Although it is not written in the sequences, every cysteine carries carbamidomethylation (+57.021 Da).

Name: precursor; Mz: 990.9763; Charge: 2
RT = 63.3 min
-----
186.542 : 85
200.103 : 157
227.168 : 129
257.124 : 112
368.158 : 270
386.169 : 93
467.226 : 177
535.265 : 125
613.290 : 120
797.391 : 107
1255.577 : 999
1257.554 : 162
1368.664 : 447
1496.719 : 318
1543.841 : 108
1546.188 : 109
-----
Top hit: EGAQVQIGGNETYVSLCR
Reliability: 0.90
Alternative assignments: nothing close
Molecular formula: C82H133N25O30S
Monoisotopic mass: 1979.9371 Da
Error: +0.5 ppm
Bonds covered: 6 of 17
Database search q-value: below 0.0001
Species: Paracoccus denitrificans
Observed mass: 1979.938 Da
Interpreted peaks:
-----
186.542 : 85 "none"
200.103 : 157 "internal AQ"
227.168 : 129 "none"
257.124 : 112 "internal GAQ"
368.158 : 270 "b_4-H2O"
386.169 : 93 "b_4"
467.226 : 177 "b_5-H2O"
535.265 : 125 "y_4"
613.290 : 120 "b_6"
797.391 : 107 "y_6"
1255.577 : 999 "y_11"
1257.554 : 162 "none"
1368.664 : 447 "y_12"
1496.719 : 318 "y_13"
1543.841 : 108 "none"
1546.188 : 109 "none"
-----

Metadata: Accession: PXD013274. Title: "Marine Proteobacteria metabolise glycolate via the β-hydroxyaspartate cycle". Taxonomy: Paracoccus denitrificans PD1222. For digestion, trypsin was used. The data come from Q Exactive.